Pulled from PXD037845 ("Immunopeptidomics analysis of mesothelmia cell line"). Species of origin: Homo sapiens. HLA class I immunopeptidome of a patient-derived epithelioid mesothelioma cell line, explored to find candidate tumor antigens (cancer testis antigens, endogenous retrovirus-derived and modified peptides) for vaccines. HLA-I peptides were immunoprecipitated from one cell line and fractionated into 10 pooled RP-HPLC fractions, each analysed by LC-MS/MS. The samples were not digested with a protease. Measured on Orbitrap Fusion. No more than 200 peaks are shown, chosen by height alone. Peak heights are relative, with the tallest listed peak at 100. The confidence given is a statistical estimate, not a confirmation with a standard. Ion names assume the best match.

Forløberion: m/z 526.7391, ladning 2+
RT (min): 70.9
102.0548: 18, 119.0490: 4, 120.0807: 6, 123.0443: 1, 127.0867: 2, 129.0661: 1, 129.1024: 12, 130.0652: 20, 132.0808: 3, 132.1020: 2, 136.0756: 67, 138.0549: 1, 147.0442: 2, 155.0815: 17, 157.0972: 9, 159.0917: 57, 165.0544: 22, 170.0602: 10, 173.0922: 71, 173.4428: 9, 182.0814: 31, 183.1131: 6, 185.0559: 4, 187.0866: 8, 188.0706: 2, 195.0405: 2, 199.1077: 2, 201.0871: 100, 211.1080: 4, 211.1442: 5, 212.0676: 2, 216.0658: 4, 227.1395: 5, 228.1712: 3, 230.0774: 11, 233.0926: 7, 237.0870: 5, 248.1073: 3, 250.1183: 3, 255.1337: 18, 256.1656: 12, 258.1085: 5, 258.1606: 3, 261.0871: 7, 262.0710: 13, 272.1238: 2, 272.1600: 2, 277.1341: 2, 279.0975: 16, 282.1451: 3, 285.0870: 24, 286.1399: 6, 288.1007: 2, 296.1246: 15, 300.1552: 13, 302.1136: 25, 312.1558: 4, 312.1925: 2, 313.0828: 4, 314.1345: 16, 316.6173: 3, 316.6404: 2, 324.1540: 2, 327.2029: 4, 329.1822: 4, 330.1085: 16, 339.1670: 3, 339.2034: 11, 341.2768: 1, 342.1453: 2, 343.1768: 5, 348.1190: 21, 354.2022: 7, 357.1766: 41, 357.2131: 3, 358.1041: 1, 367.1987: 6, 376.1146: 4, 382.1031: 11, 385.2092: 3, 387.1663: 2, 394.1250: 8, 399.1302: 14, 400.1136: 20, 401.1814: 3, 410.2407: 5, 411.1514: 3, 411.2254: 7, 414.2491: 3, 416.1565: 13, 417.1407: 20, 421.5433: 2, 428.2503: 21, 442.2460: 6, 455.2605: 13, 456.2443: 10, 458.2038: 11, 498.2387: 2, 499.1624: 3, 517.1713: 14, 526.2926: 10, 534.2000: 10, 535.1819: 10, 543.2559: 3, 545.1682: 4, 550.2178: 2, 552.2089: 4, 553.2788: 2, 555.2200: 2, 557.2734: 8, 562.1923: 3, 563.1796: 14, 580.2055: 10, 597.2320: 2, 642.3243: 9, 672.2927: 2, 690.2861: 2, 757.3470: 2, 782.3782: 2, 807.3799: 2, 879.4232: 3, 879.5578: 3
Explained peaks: y1 +Y 182.08, y2 +N 296.12, y3 +D 411.15, y4 +W 597.23, b2 +AE 201.09, b3 +V 300.16, b4 +G 357.18, b5 +V 456.24, b6 +W 642.32, b7 +D 757.35, y2-NH3 279.10, y3-NH3 394.13, y4-NH3 580.21, b3-H2O 282.15, b4-H2O 339.17, a2 173.09, a3 272.16, a4 329.18, a5 428.25, internal VG-CO 129.10, internal VG 157.10, internal DN 230.08, internal VGV 256.17, internal EVG 286.14, internal WD 302.11, internal GVW 343.18, internal EVGV 385.21, internal VWD 401.18, internal WDN 416.16, internal VGVW 442.25, internal GVWD 458.20, immonium E 102.05, immonium Y 136.08, immonium W 159.09
Candidate: AEVGVWDNY [0.99]
Calculated monoisotopic mass: 1051.4611 Da | Mass error: +2.4 ppm | Intensity explained: 53% | Cleavages seen: 7 of 8 | Protein: T-complex protein 1 subunit zeta (CCT6A, P40227) | Species: Homo sapiens | Precursor neutral mass: 1051.464 Da